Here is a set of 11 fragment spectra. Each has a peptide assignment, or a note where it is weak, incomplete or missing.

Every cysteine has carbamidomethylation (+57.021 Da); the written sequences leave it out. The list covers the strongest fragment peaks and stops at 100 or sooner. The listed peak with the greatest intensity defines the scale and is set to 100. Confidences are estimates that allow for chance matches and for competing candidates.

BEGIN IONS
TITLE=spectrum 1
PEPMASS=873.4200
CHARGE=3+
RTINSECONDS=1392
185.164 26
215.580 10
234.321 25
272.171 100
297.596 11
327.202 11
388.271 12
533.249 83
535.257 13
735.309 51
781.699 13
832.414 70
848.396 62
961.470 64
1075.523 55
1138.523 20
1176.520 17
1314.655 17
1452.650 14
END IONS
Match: VLNQNQHENDITHNLLSDTCPR (strong, 90%)
Precursor mass error: +3.0 ppm
Protein's organism: Homo sapiens
Observed mass: 2617.238 Da
Interpreted peaks: a2 185.16; y2 272.17; b3 327.20; y4 533.25; y6 735.31; y7 848.40; y8 961.47; y9 1075.52

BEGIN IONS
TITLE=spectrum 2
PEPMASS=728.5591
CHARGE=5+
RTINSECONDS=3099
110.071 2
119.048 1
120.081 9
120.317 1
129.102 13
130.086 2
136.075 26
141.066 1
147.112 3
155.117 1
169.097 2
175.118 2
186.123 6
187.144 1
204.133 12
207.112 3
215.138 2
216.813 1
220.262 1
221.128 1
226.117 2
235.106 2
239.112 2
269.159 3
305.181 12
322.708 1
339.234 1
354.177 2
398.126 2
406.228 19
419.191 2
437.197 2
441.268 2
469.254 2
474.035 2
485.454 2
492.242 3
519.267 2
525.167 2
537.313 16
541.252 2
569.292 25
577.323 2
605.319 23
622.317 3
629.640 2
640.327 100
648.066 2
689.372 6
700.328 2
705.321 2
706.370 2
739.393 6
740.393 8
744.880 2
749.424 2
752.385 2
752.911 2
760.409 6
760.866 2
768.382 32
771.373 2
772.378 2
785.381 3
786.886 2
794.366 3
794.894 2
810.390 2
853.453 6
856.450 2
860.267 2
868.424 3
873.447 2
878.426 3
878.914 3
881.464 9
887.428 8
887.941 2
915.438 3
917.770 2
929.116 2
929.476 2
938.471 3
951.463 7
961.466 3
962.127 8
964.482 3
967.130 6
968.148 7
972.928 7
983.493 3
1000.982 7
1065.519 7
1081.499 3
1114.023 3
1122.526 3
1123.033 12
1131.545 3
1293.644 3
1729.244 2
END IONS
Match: RMGFLYLTFYGHTWQVQDKIDANNVAYTTGK picked at isotope +1 (weak, 45%); alternatively RMGFLYLTFYGHTWQVQ[Deamidated]DKIDANNVAYTTGK (very weak, 30%); alternatively RMGFLYLTFYGHTWQVQDKIDAN[Deamidated]NVAYTTGK (very weak, 5%); alternatively RMGFLYLTFYGHTWQVQDKIDANN[Deamidated]VAYTTGK (very weak, 5%)
Protein's organism: Homo sapiens
Observed mass: 3637.759 Da (M+1 peak)
Interpreted peaks, assuming the first: immonium H 110.07; immonium F 120.08; y1-H2O 129.10; y1-NH3 130.09; immonium Y 136.08; y1 147.11; y2-H2O 186.12; internal-LT-CO 187.14; y2 204.13; internal-AY-CO 207.11; internal-LT 215.14; internal-AY 235.11; internal-HT 239.11; y3 305.18; y4 406.23; b4 492.24; y5 569.29; a5 577.32; b5 605.32; y17^3 622.32; y6 640.33; y7 739.39; y7 13C 740.39; b6 768.38; b13-H2O^2 785.38; y15-H2O^2 810.39; b14-H2O^2 878.43; b14-NH3^2 878.91; b7 881.46; b14^2 887.43; b23^3 929.12; b15^2 951.46; b24^3 967.13; b16^2 1000.98; b18-NH3^2 1114.02; b18^2 1122.53; b18^2 13C 1123.03

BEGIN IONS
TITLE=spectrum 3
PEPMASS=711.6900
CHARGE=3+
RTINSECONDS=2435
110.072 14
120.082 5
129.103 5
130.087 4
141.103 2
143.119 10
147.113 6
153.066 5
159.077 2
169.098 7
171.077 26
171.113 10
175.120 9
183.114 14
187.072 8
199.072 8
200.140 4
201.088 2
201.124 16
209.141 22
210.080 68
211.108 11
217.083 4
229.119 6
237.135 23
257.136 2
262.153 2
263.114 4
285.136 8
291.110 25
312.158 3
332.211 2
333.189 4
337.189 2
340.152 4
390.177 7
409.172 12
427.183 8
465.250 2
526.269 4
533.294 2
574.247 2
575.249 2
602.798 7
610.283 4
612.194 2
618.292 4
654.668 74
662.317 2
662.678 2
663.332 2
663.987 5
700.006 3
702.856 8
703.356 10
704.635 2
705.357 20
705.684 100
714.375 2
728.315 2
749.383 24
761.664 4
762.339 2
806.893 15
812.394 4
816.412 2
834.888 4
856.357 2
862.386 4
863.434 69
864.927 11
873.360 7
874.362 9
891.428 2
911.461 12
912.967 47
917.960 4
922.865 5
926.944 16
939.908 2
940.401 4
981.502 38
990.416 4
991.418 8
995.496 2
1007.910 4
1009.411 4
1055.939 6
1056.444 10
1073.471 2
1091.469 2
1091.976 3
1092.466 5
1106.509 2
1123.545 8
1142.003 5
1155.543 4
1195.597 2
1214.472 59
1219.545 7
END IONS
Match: [Acetyl]-EHVIDAFRPDVTSSSFQR (very strong, 99%)
Precursor mass error: +9.1 ppm
Protein's organism: Homo sapiens
Observed mass: 2132.048 Da
Interpreted peaks: immonium H 110.07; immonium F 120.08; y1 175.12; b2-H2O 291.11; internal-PDV 312.16; b3-H2O 390.18; internal-SSSF 409.17; internal-HVID 465.25; b10-H2O^2 602.80; b5-H2O 618.29; y17^3 654.67; b12-H2O^2 702.86; b12-H2O^2 13C 703.36; precursor-H2O^3 705.68; y13^2 749.38; y14^2 806.89; y7 812.39; y15^2 863.43; y8 911.46; y16^2 912.97; y17^2 981.50; y10-NH3 1106.51; y10 1123.55

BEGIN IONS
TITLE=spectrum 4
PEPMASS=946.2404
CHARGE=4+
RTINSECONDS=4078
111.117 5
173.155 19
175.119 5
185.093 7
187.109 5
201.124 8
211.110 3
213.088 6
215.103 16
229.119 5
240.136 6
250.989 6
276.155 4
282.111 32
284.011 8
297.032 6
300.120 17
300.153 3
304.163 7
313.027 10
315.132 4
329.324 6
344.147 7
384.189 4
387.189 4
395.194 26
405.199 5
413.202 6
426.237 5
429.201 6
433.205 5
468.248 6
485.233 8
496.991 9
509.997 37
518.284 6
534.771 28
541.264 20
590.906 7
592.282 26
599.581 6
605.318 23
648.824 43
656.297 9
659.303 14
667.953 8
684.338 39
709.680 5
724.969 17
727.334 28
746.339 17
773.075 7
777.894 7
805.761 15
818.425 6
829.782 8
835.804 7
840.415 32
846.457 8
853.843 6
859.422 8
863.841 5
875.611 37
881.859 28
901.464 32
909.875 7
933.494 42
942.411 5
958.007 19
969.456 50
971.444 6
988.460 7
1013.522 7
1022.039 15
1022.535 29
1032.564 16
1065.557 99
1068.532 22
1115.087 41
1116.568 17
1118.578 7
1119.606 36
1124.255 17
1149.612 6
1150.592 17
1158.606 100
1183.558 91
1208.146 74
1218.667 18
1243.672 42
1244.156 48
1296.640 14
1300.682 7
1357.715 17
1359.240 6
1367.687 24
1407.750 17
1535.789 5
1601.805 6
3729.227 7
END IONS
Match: PDSLQDALEVDLAVSVSQISIEEKVKELSPEEER (weak, 50%); alternatively DPSLQDALEVDLAVSVSQISIEEKVKELSPEEER (very weak, 25%)
The order of two neighbouring residues is in doubt.
Observed mass: 3780.932 Da
Interpreted peaks, assuming the first: y1 175.12; a2 185.09; internal-VS 187.11; internal-SL 201.12; internal-EV-H2O 211.11; b2 213.09; internal-VD 215.10; internal-EV 229.12; b3-H2O 282.11; b3 300.12; y2 304.16; internal-QDA 315.13; internal-EVD 344.15; internal-EEK 387.19; b4-H2O 395.19; b4 413.20; internal-DALE 429.20; y3 433.21; b5 541.26; b6 656.30; y5 659.30; b7 727.33; y6 746.34; y21^3 805.76; b8 840.42; y7 859.42; y15^2 901.46; y16^2 958.01; b9 969.46; y8-NH3 971.44; y8 988.46; y17-NH3^2 1013.52; y17^2 1022.04; y17^2 13C 1022.54; y18^2 1065.56; b10 1068.53; y19^2 1115.09; y9 1116.57; y20-H2O^2 1149.61; y20^2 1158.61; b11 1183.56; y21^2 1208.15; y22^2 1243.67; b12 1296.64; y24^2 1357.72; b13 1367.69; b15-H2O 1535.79; y13 1601.81

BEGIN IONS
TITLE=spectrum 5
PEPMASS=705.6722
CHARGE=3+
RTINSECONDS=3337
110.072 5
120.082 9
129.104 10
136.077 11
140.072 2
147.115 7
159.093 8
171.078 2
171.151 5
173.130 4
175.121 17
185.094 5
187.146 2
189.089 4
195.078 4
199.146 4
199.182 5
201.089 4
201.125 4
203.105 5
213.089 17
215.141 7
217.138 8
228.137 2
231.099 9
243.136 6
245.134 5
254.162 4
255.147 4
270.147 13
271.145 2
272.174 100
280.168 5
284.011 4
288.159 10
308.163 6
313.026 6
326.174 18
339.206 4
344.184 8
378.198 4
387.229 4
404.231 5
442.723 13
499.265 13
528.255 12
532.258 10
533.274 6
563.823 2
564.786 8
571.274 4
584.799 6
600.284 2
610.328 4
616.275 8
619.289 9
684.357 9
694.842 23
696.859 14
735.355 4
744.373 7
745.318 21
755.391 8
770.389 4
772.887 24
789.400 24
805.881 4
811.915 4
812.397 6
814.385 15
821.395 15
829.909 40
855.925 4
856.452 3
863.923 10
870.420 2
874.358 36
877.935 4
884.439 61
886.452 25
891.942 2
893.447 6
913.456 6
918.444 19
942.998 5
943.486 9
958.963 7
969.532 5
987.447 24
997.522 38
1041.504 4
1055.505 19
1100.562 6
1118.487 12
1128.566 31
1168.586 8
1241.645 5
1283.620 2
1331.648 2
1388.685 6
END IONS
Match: RPGMEIAEIMIEENDDPR (very strong, 99%)
Precursor mass error: +8.3 ppm
Protein's organism: Homo sapiens
Observed mass: 2113.995 Da
Interpreted peaks: y1 175.12; internal-DP-CO 185.09; internal-AE 201.09; internal-DP 213.09; internal-EI-CO 215.14; internal-IM-CO 217.14; internal-EI 243.14; internal-IM 245.13; b2 254.16; y2-NH3 255.15; y2 272.17; b7^2 378.20; b8^2 442.72; b9^2 499.27; internal-PGMEI 528.26; b10^2 564.79; b5 571.27; y5 616.28; b6 684.36; y6 745.32; b7 755.39; y7 874.36; b8 884.44; a9 969.53; y8 987.45; b9 997.52; a10 1100.56; y9 1118.49; b10 1128.57; b11 1241.65

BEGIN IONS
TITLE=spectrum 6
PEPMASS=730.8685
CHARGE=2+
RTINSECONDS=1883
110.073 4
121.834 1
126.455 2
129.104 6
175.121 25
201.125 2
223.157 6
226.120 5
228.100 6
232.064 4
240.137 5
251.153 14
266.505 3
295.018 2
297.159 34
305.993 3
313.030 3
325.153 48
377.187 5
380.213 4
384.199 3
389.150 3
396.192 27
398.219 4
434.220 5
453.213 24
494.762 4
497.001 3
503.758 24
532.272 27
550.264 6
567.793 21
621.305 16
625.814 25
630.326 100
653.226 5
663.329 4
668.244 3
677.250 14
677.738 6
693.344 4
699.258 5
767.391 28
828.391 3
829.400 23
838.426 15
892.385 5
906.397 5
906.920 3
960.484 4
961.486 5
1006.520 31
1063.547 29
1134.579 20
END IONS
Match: [Acetyl]-GAGVAGPAAHPGVSDR (strong, 90%)
Precursor mass error: +3.9 ppm
Protein's organism: Homo sapiens
Observed mass: 1459.722 Da
Interpreted peaks: immonium H 110.07; y1 175.12; internal-AGP 226.12; b3 228.10; internal-PAA 240.14; internal-AGPA 297.16; y3 377.19; y10-H2O^2 494.76; y10^2 503.76; y11^2 532.27; y12^2 567.79; y6 630.33; y7 767.39; y8 838.43; y10 1006.52; y11 1063.55; y12 1134.58

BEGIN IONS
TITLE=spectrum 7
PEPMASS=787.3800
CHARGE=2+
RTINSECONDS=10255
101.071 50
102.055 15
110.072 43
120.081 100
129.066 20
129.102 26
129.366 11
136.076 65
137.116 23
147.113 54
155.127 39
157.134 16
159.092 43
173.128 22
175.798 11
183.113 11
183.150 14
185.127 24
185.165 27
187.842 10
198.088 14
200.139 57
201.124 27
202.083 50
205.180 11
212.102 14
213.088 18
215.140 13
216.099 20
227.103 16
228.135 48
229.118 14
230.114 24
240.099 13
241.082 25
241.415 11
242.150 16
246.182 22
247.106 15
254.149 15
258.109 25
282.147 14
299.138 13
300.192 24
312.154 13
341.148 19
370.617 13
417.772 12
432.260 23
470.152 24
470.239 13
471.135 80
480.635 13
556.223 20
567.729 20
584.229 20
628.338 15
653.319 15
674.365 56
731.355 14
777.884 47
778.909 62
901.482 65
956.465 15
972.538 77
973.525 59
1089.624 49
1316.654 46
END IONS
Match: QEDDLAN[Deamidated]INQWVK (strong, 90%)
Precursor mass error: +2.2 ppm
Protein's organism: Homo sapiens
Observed mass: 1572.745 Da
Interpreted peaks: a1 101.07; immonium E 102.06; y1-H2O 129.10; y1 147.11; immonium W 159.09; a2 230.11; b2-H2O 240.10; b2-NH3 241.08; y2 246.18; b2 258.11; y3 432.26; b4-H2O 470.15; b4-NH3 471.14; y5 674.37; y11 1316.65

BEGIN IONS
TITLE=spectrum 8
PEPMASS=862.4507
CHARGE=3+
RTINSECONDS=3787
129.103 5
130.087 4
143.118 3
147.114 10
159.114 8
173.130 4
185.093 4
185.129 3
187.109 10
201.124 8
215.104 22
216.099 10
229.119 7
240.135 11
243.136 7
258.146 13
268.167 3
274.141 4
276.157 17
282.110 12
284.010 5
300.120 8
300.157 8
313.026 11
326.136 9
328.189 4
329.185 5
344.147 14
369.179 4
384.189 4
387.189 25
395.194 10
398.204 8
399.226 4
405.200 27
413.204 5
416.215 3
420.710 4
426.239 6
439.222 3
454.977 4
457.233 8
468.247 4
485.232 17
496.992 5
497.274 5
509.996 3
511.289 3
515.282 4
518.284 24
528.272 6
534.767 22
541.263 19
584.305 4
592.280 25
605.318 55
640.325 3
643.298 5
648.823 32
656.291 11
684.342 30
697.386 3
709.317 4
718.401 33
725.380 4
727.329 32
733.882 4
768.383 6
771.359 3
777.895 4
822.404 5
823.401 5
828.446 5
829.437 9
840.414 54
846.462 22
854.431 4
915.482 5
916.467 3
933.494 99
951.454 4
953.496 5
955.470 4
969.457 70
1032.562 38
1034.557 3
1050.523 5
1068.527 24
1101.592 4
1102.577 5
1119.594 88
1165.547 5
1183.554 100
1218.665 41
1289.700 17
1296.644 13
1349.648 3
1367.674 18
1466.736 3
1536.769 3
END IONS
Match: DPSLQDALEVDLAVSVSQISIEEK (weak, 60%); alternatively PDSLQDALEVDLAVSVSQISIEEK (weak, 40%)
The order of two neighbouring residues is in doubt.
Observed mass: 2584.330 Da
Interpreted peaks, assuming the first: y1-H2O 129.10; y1-NH3 130.09; y1 147.11; internal-VS-CO 159.11; internal-SL-CO 173.13; a2 185.09; internal-AL 185.13; internal-VS 187.11; internal-SL 201.12; internal-VD 215.10; internal-SQ 216.10; internal-EV 229.12; internal-LE 243.14; y2-H2O 258.15; internal-SVS 274.14; y2 276.16; b3-H2O 282.11; b3 300.12; internal-DAL 300.16; internal-EVD-H2O 326.14; internal-VDL 328.19; internal-SLQ 329.19; internal-EVD 344.15; y3-H2O 387.19; b4-H2O 395.19; internal-VDLA 399.23; y3 405.20; b4 413.20; internal-SQIS 416.22; internal-PSLQ 426.24; internal-LEVD 457.23; y4 518.28; b5 541.26; y5 605.32; b6 656.29; b7-H2O 709.32; y6 718.40; b7 727.33; b8-H2O 822.40; b8-H2O 13C 823.40; y7-H2O 828.45; y7-NH3 829.44; b8 840.41; y7 846.46; y8-H2O 915.48; y8-NH3 916.47; y8 933.49; b9-H2O 951.45; b9 969.46; y9 1032.56; b10-H2O 1050.52; b10 1068.53; y10-H2O 1101.59; y10-NH3 1102.58; y10 1119.59; b11-H2O 1165.55; b11 1183.55; y11 1218.67; y12 1289.70; b12 1296.64; b13 1367.67; b14 1466.74

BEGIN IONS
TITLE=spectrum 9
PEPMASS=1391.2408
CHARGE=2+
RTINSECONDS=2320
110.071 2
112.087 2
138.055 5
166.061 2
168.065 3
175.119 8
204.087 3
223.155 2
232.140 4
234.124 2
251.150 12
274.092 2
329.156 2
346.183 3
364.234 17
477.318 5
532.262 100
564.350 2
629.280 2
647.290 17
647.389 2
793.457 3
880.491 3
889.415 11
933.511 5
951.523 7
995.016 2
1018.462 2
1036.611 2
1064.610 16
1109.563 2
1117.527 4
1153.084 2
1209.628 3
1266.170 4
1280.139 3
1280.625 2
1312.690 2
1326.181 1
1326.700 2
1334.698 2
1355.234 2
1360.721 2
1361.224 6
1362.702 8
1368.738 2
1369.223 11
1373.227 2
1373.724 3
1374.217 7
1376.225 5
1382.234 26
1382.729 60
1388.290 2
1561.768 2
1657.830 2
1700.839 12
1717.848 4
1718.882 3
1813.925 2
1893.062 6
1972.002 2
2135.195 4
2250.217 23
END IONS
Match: IHLISTQSAIPYALRVELEDWNGR (very strong, 99%)
Precursor mass error: +2.2 ppm
Protein's organism: Homo sapiens
Observed mass: 2780.467 Da
Interpreted peaks: immonium H 110.07; immonium R-NH3 112.09; y1 175.12; a2 223.16; y2 232.14; b2 251.15; y3-NH3 329.16; y3 346.18; b3 364.23; b4 477.32; y4 532.26; b5 564.35; y5-H2O 629.28; y5 647.29; b6-H2O 647.39; b7 793.46; b8 880.49; y7 889.42; b9-H2O 933.51; b9 951.52; y17^2 995.02; y8 1018.46; a10 1036.61; b10 1064.61; y19^2 1109.56; y9 1117.53; y20^2 1153.08; y21^2 1209.63; y22^2 1266.17; y23-NH3^2 1326.18; y23^2 1334.70; precursor-H2O^2 1382.23; precursor-NH3^2 1382.73; y14-NH3 1700.84; y15-NH3 1813.93; b17 1893.06; y17-NH3 1972.00; b19 2135.20; b20 2250.22

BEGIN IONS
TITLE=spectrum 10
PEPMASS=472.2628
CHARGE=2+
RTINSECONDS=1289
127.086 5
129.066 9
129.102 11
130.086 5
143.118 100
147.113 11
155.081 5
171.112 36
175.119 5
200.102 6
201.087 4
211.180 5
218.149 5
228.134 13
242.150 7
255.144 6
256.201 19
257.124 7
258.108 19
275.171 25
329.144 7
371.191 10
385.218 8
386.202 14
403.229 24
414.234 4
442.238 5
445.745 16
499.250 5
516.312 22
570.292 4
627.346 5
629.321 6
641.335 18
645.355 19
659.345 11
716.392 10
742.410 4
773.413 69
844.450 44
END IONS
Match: VAGAQ[Deamidated]IQGAK (very strong, 99%)
Precursor mass error: -2.5 ppm
Protein's organism: Homo sapiens
Observed mass: 942.511 Da
Interpreted peaks: internal-AG 129.07; y1-H2O 129.10; y1-NH3 130.09; a2 143.12; y1 147.11; b2 171.11; internal-AGA 200.10; internal-AQ[Deamidated] 201.09; y2 218.15; b3 228.13; internal-IQ 242.15; internal-QGA 257.12; internal-GAQ[Deamidated] 258.11; y3 275.17; internal-AGAQ[Deamidated] 329.14; internal-Q[Deamidated]IQ 371.19; y4-H2O 385.22; y4-NH3 386.20; y4 403.23; y5 516.31; y6 645.36; y7 716.39; y8 773.41; y9 844.45

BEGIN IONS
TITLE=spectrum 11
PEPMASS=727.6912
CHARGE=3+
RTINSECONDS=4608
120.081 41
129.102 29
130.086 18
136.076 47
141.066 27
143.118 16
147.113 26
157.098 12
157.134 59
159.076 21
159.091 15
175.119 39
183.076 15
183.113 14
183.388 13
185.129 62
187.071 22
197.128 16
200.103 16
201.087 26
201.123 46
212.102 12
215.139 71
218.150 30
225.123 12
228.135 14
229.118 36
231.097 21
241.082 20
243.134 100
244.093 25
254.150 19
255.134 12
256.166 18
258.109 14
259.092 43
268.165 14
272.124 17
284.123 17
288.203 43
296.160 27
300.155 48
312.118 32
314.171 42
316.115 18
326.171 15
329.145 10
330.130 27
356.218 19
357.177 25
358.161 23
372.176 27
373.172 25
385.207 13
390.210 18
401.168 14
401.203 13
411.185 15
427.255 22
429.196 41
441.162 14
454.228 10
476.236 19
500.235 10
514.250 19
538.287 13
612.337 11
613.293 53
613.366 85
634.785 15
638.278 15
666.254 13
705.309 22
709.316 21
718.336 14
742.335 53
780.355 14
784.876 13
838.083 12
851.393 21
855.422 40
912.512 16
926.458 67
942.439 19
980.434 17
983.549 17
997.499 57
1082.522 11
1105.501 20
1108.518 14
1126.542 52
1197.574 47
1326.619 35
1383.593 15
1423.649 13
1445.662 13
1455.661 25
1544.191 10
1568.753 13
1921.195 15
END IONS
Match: ADIQ[Deamidated]LALEEAEAALEHEEAK (moderate, 80%); alternatively ADIQLALEEAEAALEHEEAK picked at isotope +1 (very weak, 20%)
The extra dalton could be deamidation or an isotope peak.
Protein's organism: Homo sapiens
Observed mass: 2180.052 Da
Interpreted peaks, assuming the first: y1-H2O 129.10; y1-NH3 130.09; y1 147.11; a2 159.08; b2 187.07; y2-NH3 201.12; y2 218.15; internal-AAL 256.17; internal-AEA 272.12; b3 300.16; internal-EEA-H2O 312.12; internal-Q[Deamidated]LA 314.17; internal-EEA 330.13; internal-IQ[Deamidated]L 356.22; internal-DIQ[Deamidated] 358.16; internal-LEE 372.18; internal-EAAL 385.21; internal-EAEA 401.17; a4 401.20; b4-H2O 411.19; internal-IQ[Deamidated]LA 427.26; b4 429.20; y4 476.24; y5 613.29; y6 742.34; y14^2 784.88; y7 855.42; y8 926.46; y9 997.50; y10-H2O 1108.52; y10 1126.54; y11 1197.57; y13 1455.66

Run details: The origin of the sample is Homo sapiens. The digesting enzyme was trypsin. Fragmentation = HCD.